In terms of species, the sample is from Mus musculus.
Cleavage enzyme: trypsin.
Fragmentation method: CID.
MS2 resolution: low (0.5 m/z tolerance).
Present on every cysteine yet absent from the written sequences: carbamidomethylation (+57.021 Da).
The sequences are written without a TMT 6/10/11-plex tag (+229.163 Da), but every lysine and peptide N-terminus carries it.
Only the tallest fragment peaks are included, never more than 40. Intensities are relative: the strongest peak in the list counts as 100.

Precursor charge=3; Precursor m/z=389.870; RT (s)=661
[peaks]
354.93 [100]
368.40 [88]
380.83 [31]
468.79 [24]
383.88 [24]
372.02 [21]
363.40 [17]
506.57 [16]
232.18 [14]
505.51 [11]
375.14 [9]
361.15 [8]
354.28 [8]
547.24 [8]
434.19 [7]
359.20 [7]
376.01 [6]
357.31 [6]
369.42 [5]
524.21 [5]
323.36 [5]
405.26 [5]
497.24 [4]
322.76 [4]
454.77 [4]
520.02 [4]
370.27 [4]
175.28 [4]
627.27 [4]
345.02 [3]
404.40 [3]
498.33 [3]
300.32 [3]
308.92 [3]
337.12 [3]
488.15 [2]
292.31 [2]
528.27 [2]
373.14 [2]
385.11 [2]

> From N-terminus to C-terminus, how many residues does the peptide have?
7 residues in total.

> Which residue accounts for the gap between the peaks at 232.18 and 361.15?
Here the gap is 128.97, a match for glutamate (E) with its residue mass of 129.04.

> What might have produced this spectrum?
#1 EREYEGR: 99%

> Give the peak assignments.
[(468.79, "b5++"), (383.88, "precursor-H2O+++"), (232.18, "y2"), (361.15, "y3"), (359.20, "b1"), (524.21, "y4"), (405.26, "y6++")]